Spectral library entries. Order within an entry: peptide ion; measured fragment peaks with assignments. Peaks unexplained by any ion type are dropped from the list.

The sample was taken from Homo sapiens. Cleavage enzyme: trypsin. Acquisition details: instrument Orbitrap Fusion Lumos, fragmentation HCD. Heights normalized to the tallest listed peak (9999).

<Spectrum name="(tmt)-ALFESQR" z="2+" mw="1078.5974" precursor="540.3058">
<Mz>120.080 158.092 175.119 216.098 230.170 273.213 286.150 301.208 373.185 390.210 414.292 531.302 533.361 561.360 662.408 666.323 690.402 759.429 777.437 779.403 877.501 887.480 905.483</Mz>
<rel>1283 951 5717 844 9999 1061 641 3080 800 3620 4288 1813 804 4060 1489 1193 5794 834 2485 2074 658 558 1488</rel>
<label>"imm. F" "y1-NH3" "y1" "int. SQ" "tag ion" "a1" "y2-NH3" "b1" "y3-NH3" "y3" "b2" "prec-H2O++" "a3" "b3" "a4" "y5" "b4" "b5-H2O" "b5" "y6" "a6" "b6-H2O" "b6"</label>
</Spectrum>
Reliability: almost certain

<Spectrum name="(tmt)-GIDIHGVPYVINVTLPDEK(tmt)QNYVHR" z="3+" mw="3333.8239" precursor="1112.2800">
<Mz>110.071 175.118 230.169 233.128 261.123 287.192 312.178 360.191 372.284 383.227 400.275 407.241 411.737 461.271 473.275 509.799 515.302 591.328 628.386 640.863 651.859 686.388 688.351 697.405 737.452 754.427 757.900 765.442 803.964 814.448 816.411 822.465 845.481 845.979 864.966 865.465 893.539 914.498 921.534 1106.604 1173.667 1181.654 1207.651 1208.150 1280.714 1302.711 1514.784 1627.862</Mz>
<rel>726 2220 1493 1262 2705 474 922 2710 494 1129 718 574 5095 4530 646 939 8657 2555 2950 3182 3228 616 627 1371 839 2314 2378 2943 1279 471 840 4582 698 979 506 744 2719 534 9999 1045 673 682 1244 2016 587 1304 4276 500</rel>
<label>"imm. H" "y1" "tag ion" "int. PY-CO" "int. PY" "b1" "y2" "int. VPY" "a2" "b5++" "b2" "int. IHGV" "b6++" "b7++" "int. PYVI" "b8++" "b3" "b9++" "b4" "b10++" "y8++" "int. PYVINV" "y5" "b11++" "a5" "b12++" "y10++" "b5" "b13++" "y11++" "y6" "b6" "b14-H2O++" "b14-NH3++" "y12++" "y12++ 13C" "a7" "y13++" "b7" "prec-NH3+++" "y7" "b9" "y18++" "y18++ 13C" "b10" "y8" "y10" "y11"</label>
</Spectrum>
Reliability: almost certain

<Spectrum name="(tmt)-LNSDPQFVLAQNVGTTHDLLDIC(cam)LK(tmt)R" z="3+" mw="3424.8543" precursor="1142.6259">
<Mz>110.071 120.080 175.118 226.119 230.170 315.260 343.254 373.188 457.298 459.794 472.254 630.391 659.357 756.419 805.493 806.944 884.464 885.990 918.575 935.525 1003.543 1031.537 1033.602 1056.584 1084.047 1092.100 1130.603 1136.947 1146.683 1148.642 1243.669 1254.633 1259.760 1314.737 1374.791 1375.758 1384.257 1612.887</Mz>
<rel>459 1083 1175 896 2064 779 914 794 620 1252 577 1897 9999 1043 558 607 2724 1268 2921 798 668 2095 929 1066 684 798 3069 3973 782 530 1478 537 1299 868 880 728 2287 582</rel>
<label>"imm. H" "imm. F" "y1" "int. PQ" "tag ion" "a1" "b1" "int. PQF" "b2" "y5++" "int. PQFV" "y8++" "b4" "b5" "y4" "y11++" "b6" "y13++" "y5" "y14++" "a7" "b7" "y6" "y16++" "b18++" "y17++" "b8" "prec-NH3+++" "y7" "y18++" "b9" "b21++" "y8" "b10" "y9" "y22-NH3++" "y22++" "y11"</label>
</Spectrum>
Reliability: almost certain

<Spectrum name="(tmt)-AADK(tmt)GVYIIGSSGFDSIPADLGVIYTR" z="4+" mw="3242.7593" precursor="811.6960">
<Mz>120.080 136.075 141.102 169.097 175.118 201.123 229.119 230.170 284.124 369.213 439.228 487.269 500.813 552.317 552.805 582.345 638.888 695.432 708.401 715.422 723.942 758.453 767.457 801.962 821.487 830.472 830.980 839.483 936.509 970.535 971.032 1005.042 1005.545 1007.554 1014.048 1014.550 1062.090 1104.604</Mz>
<rel>2390 627 677 456 583 429 442 831 1819 512 433 921 1262 772 958 4538 5878 3357 1774 1514 1766 574 1230 944 2274 945 1280 2115 1033 1620 2323 2447 3391 1083 1180 2629 599 9999</rel>
<label>"imm. F" "imm. Y" "int. PA-CO" "int. PA" "y1" "int. SI" "int. DL" "tag ion" "int. PAD" "int. SIPA" "y3" "b3" "b6++" "y4" "y10++" "b7++" "b8++" "b9++" "y6" "b10-NH3++" "b10++" "b11-H2O++" "b11++" "b12-H2O++" "y7" "b13-H2O++" "b13-NH3++" "b13++" "y8" "b15++" "b15++ 13C" "b16-H2O++" "b16-NH3++" "y9" "b16++" "b16++ 13C" "b17-NH3++" "y10"</label>
</Spectrum>
Reliability: almost certain